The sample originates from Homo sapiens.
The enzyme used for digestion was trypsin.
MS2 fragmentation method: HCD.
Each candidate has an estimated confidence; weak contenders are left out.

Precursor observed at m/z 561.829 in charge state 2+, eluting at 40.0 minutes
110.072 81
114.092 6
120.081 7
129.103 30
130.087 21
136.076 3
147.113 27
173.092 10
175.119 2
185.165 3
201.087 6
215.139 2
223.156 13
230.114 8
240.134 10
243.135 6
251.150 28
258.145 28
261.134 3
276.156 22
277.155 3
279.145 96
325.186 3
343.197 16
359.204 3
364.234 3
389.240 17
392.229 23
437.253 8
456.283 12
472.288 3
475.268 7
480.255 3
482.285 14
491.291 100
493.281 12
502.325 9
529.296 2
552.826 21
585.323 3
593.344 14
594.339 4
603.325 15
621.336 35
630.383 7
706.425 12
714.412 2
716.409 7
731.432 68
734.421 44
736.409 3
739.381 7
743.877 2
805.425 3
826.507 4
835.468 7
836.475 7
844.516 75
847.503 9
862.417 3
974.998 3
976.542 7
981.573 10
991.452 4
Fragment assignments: immonium H (110.072) | a1 (114.092) | y1-18 (129.103) | y1-17 (130.087) | y1 (147.113) | int(LT) (215.139) | int(TQ) (230.114) | int(LE) (243.135) | a2 (251.150) | y2-18 (258.145) | b2-18 (261.134) | y2 (276.156) | b2 (279.145) | int(LTQ-18) (325.186) | int(LTQ) (343.197) | b6-17^2 (359.204) | a3 (364.234) | y3 (389.240) | b3 (392.229) | int(LTQL) (456.283) | b4-18 (475.268) | int(HLTQ) (480.255) | y8-18^2 (482.285) | y8^2 (491.291) | b4 (493.281) | y4 (502.325) | precursor-18^2 (552.826) | a5 (593.344) | b5-18 (603.325) | b5 (621.336) | y5 (630.383) | a6 (706.425) | b6-18 (716.409) | y6 (731.432) | b6 (734.421) | y7-18 (826.507) | y7 (844.516) | b7 (847.503) | b8 (976.542) | y8 (981.573)
Top hit: [Acetyl]-VHLTQLLEK
Conf.: 99%
Not ruled out: n/a
Calculated mass: 1121.6445 Da; Matched intensity: 89%; Bonds covered: 8 of 8; Protein: Phytanoyl-CoA hydroxylase-interacting protein-like (PHYHIPL, Q96FC7); Residues: 164-172; Precursor neutral mass: 1121.643 Da